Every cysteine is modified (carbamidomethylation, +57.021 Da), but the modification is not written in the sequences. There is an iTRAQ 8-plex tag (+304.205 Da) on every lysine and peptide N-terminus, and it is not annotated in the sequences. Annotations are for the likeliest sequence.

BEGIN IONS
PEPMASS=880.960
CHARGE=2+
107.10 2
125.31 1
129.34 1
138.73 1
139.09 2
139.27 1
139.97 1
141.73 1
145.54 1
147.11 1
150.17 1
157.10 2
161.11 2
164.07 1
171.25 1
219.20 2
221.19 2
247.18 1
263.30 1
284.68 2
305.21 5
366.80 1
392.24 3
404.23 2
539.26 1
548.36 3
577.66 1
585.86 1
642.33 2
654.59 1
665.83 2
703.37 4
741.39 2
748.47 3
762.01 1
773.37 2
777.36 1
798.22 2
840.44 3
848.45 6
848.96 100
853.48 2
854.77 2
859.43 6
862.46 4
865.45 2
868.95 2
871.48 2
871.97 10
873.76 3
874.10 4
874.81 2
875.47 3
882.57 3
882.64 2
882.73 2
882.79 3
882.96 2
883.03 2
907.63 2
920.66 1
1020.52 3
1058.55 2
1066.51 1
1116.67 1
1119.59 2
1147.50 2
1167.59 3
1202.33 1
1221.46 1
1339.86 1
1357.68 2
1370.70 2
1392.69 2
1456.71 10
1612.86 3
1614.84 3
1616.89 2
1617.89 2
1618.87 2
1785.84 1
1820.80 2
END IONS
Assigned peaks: 848.96: precursor-CH4SO 2+, 871.97: precursor-H2O 2+, 305.21: whole tag, 703.37: y6, 1020.52: y9, 392.24: b1, 1119.59: y10, 1058.55: b7, 1357.68: b10, 642.33: b3, 404.23: y3
Leading candidate: SSYVM(ox)AVGIEQTR, probability 0.90
Chemical formula: C68[13C]7H125N20[15N]O25S | Matched intensity: 47% | Bonds covered: 5 of 12 | Protein: G protein beta subunit (PHATRDRAFT_21897, B7G4U5) | Location: 100-112 | Precursor neutral mass: 1759.905 Da | Order not fixed by the main ion series: S2-Y3, M5-V7, G8-E10, Q11-R13

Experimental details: Species: Phaeodactylum tricornutum. Proteolysis was carried out with trypsin. Data were collected on LTQ Orbitrap Velos.